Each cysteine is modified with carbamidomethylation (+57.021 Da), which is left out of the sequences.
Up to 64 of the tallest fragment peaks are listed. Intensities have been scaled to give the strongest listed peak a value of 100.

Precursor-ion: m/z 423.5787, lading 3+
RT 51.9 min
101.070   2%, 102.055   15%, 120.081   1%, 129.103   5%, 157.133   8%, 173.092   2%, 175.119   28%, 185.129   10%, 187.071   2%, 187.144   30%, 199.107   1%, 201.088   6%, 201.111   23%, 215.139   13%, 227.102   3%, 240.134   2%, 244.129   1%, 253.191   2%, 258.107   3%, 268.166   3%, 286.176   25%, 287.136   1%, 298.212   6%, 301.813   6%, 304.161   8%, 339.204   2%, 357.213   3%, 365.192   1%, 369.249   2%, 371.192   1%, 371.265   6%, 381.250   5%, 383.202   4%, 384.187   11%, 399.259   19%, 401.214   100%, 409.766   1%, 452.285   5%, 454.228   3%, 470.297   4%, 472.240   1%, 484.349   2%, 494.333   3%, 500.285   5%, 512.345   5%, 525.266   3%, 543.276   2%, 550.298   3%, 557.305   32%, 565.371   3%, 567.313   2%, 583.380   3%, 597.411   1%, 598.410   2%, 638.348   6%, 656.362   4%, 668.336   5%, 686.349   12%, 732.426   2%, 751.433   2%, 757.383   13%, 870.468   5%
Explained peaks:
102.06: imm(E)
157.13: int. IA-CO
173.09: int. AE-CO
175.12: y(1)
185.13: int. IA
187.07: int. EG
187.14: a(2)
199.11: int. PE-CO
201.09: int. AE
201.11: y(3)²⁺
215.14: b(2)
227.10: int. PE
258.11: int. AEG
268.17: b(3)-H2O
286.18: b(3)
287.14: y(2)-NH3
298.21: int. IAI
304.16: y(2)
369.25: int. AIIA
371.19: int. IAEG
371.27: a(4)
381.25: b(4)-H2O
383.20: y(3)-H2O
384.19: y(3)-NH3
399.26: b(4)
401.21: y(3)
484.35: a(5)
494.33: b(5)-H2O
500.29: y(4)
512.35: b(5)
557.31: y(5)
565.37: b(6)-H2O
583.38: b(6)
668.34: y(6)-H2O
686.35: y(6)
751.43: b(8)-H2O
757.38: y(7)
870.47: y(8)
Best candidate: TIAIIAEGVPER, almost certain
Modified residues: none
Formula: C56H97N15O18
Calculated monoisotopic mass: 1267.7136 Da
Precursor mass error: +0.5 ppm
Precursor neutral mass: 1267.714 Da

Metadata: Origin (species): Sordaria macrospora. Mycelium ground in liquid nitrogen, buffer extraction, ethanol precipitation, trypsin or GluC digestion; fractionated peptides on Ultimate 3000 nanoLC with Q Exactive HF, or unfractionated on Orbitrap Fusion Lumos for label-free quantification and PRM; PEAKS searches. For digestion, trypsin was used.